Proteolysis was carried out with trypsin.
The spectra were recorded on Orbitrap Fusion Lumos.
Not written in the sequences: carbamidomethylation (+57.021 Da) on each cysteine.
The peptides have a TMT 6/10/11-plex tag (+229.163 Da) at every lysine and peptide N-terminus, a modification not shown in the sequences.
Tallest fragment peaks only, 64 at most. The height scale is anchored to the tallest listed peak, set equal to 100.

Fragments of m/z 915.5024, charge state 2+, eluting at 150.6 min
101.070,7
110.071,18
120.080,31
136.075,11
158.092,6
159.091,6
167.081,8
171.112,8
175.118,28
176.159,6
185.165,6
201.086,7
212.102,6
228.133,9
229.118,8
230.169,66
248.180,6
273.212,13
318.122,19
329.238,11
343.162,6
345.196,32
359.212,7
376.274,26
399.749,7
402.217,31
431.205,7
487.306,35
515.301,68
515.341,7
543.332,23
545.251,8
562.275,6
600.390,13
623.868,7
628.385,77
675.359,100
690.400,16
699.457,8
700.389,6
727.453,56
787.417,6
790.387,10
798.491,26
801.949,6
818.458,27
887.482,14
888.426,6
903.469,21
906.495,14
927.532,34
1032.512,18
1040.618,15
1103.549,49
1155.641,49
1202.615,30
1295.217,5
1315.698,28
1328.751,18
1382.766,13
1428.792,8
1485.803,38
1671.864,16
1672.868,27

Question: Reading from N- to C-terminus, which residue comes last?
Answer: R, arginine.

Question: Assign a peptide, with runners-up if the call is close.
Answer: DGLLVAELDLNLCR
Assignment confidence: 99%

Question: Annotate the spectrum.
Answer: 675.359 -> y5, 628.385 -> b4, 515.301 -> b3, 230.169 -> whole tag, 727.453 -> b5, 1103.549 -> y9, 1155.641 -> b9, 1485.803 -> y13, 487.306 -> a3, 927.532 -> b7, 345.196 -> b1, 402.217 -> b2, 1202.615 -> y10, 175.118 -> y1, 1315.698 -> y11, 798.491 -> b6, 903.469 -> y7, 318.122 -> y2-NH3, 1032.512 -> y8, 1040.618 -> b8, 906.495 -> prec-H2O++, 600.390 -> a4, 1382.766 -> b11, 790.387 -> y6, 228.133 -> LN internal, 171.112 -> GL internal, 699.457 -> a5, 229.118 -> LD internal, 1428.792 -> y12, 545.251 -> y4-NH3, 431.205 -> y3-NH3, 201.086 -> AE internal, 343.162 -> DLN internal, 158.092 -> y1-NH3, 562.275 -> y4

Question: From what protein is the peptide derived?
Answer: CN hydrolase domain-containing protein (UPB1, A0ABI8A9B9), residues 335 to 348.

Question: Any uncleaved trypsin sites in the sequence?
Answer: None.

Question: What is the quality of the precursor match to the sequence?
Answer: m/z calculated: 915.5033. Resulting error: -0.9 ppm.